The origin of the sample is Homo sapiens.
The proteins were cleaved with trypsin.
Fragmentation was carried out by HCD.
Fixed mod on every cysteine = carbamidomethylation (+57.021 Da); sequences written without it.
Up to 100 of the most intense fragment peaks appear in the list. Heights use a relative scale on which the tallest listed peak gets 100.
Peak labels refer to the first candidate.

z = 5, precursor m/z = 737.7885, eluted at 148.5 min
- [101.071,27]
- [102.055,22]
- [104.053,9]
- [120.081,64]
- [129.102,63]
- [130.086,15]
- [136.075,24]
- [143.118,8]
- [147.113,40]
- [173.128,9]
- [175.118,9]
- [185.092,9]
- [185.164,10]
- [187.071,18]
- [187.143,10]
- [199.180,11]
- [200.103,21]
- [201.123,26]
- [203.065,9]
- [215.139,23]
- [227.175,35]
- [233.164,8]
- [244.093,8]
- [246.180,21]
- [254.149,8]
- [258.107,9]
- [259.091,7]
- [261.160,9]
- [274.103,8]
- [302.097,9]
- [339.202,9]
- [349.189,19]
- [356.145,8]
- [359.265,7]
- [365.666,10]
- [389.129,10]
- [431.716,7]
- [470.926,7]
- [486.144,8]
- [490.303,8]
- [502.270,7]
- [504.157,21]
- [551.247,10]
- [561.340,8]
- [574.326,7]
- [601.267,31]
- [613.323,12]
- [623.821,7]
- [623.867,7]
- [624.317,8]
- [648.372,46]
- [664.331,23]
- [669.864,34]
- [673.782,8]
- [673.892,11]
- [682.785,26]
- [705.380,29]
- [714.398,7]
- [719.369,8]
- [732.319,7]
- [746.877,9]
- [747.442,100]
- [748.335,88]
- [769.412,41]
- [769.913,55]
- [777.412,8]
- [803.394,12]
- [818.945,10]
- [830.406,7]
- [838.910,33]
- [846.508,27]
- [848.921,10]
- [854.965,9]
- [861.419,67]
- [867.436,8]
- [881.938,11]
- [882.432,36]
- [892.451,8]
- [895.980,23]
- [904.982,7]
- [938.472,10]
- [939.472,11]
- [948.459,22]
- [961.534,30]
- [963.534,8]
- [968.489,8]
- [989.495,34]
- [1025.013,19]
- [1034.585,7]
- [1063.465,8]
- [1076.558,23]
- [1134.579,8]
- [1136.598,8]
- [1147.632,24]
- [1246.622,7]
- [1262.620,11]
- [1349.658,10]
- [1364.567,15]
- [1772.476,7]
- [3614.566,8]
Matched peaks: [(147.113, "y1 +K"), (349.189, "y3 +AM"), (551.247, "y5 +SD"), (664.331, "y6 +I"), (777.412, "y7 +I"), (892.451, "y8 +N(+0.98)"), (803.394, "y15++"), (838.910, "y16++ +A"), (882.432, "y17++ +S"), (989.495, "y19++ +TI"), (1025.013, "y20++ +A"), (613.323, "b11++"), (669.864, "b12++ +I"), (705.380, "b13++ +A"), (769.412, "b14++ +Q"), (818.945, "b15++ +V"), (904.982, "b17++ +AT"), (961.534, "b18++ +I"), (1136.598, "b33+++"), (129.102, "y1-H2O"), (130.086, "y1-NH3"), (830.406, "y16-NH3++"), (120.081, "b2-H2O++"), (895.980, "b17-H2O++"), (274.103, "internal-SDA"), (356.145, "internal-PEE"), (101.071, "imm. Q"), (102.055, "imm. E"), (104.053, "imm. M"), (769.913, "b14++ 13C")]
Candidate: KQSKPVTTPEEIAQVATISANGDKEIGN(+0.98)IISDAMK
Confidence: 0.60
Not ruled out: KQSKPVTTPEEIAQVATISAN(+0.98)GDKEIGNIISDAMK (0.35)
Same sequence; the site is what is uncertain.
From protein: 60 kDa heat shock protein, mitochondrial (HSPD1, P10809)
Residues: 157-191
Neutral mass: 3683.906 Da